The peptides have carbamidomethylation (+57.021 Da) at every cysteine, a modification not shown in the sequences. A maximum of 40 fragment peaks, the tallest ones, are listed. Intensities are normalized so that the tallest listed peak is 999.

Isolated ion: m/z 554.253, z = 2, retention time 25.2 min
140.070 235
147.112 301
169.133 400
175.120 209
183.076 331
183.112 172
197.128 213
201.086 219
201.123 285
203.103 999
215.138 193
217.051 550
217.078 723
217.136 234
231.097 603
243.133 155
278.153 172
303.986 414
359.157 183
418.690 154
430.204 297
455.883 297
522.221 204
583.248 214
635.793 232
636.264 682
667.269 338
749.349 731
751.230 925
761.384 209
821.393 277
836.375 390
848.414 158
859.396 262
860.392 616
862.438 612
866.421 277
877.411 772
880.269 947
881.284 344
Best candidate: TEQINDEMK - 99%
PTMs: none
Molecular formula: C44H74N12O19S
Calculated mass: 1106.4914 Da
Explained intensity: 34%
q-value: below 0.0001
Source protein: Secretogranin-2 (SCG2, P20616)
Measured neutral mass: 1106.491 Da
Peak annotations: 147.11 = y1; 203.10 = a2; 231.10 = b2; 278.15 = y2; 359.16 = b3; 430.20 = y7-H2O 2+; 522.22 = y4; 636.26 = y5; 749.35 = y6; 859.40 = y7-H2O; 877.41 = y7

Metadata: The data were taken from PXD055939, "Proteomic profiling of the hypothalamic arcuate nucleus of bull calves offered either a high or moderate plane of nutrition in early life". Derived from Bos taurus. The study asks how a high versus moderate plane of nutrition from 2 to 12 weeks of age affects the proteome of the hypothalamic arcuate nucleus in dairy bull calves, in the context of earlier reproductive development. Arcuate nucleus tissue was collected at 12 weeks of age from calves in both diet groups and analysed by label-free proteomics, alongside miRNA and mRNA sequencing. The sample: material: hypothalamic arcuate nucleus. The protease used was trypsin. Instrument and fragmentation method: Q Exactive HF, HCD.